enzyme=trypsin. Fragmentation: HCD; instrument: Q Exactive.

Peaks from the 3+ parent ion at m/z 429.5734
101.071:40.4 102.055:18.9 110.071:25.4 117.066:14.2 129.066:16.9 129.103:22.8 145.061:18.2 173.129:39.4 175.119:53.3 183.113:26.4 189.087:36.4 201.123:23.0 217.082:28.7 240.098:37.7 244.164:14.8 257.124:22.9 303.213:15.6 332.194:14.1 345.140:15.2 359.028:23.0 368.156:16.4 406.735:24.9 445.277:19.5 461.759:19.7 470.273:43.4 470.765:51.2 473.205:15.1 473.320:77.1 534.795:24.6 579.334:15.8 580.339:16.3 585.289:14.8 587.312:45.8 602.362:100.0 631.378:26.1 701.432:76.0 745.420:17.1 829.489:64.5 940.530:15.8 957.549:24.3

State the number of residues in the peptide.
11 residues in total.

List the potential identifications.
{"LSEQQVEGLKR": 0.99}

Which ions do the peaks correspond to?
101.071 imm Q, 102.055 imm E, 173.129 a2, 175.119 y1, 183.113 b2-H2O, 189.087 int(SE-CO), 201.123 b2, 217.082 int(SE), 257.124 int(QQ), 303.213 y2, 345.140 int(SEQ), 406.735 y7-NH3^2+, 470.273 y8-H2O^2+, 470.765 y8-NH3^2+, 473.320 y4, 534.795 y9-H2O^2+, 587.312 y10^2+, 602.362 y5, 701.432 y6, 829.489 y7, 940.530 y8-NH3, 957.549 y8

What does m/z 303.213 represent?
The peak at m/z 303.213 is assigned to y2, which represents the last 2 residues (KR), charge 1+.

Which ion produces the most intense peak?
The identity of the m/z 602.362 peak is y5: the last 5 residues (EGLKR), charge 1+.

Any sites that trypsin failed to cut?
Cleavage was missed after K10, for a total of 1.